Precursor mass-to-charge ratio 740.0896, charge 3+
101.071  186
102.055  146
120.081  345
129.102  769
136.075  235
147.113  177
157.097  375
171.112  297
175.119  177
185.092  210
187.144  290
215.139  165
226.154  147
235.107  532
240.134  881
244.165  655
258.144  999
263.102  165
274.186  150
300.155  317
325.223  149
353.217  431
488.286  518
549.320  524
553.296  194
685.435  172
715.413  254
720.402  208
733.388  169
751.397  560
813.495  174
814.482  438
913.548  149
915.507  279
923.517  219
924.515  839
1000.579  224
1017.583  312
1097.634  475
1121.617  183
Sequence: GVTLPPKETPTPSVVNLPFPK, confident, 99%
Molecular formula: C104H168N24O29
From protein: Nascent polypeptide-associated complex subunit alpha, muscle-specific form (NACA, E9PAV3)
Organism: Homo sapiens
Peak labels: [(102.055, "imm(E)"), (120.081, "imm(F)"), (129.102, "a2"), (147.113, "y1"), (157.097, "b2"), (185.092, "int(PS)"), (187.144, "int(TL-28)"), (215.139, "int(TL)"), (226.154, "y2-18"), (240.134, "b3-18"), (244.165, "y2"), (258.144, "b3"), (300.155, "int(TPT)"), (353.217, "b4-18"), (488.286, "y4"), (549.320, "y10^2+"), (553.296, "int(PPKET)"), (715.413, "y6"), (814.482, "y7"), (913.548, "y8"), (915.507, "y17-18^2+"), (923.517, "b9"), (924.515, "y17^2+"), (1000.579, "y9"), (1097.634, "y10"), (1121.617, "b11")]

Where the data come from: The sample material stems from Homo sapiens. Conditions of this sample: method: strong cation exchange fractionation; extract: strong cation exchange peptide fraction; fraction: SCX fraction 5. Enzymatic digestion was performed using trypsin. Precursors were fragmented using HCD.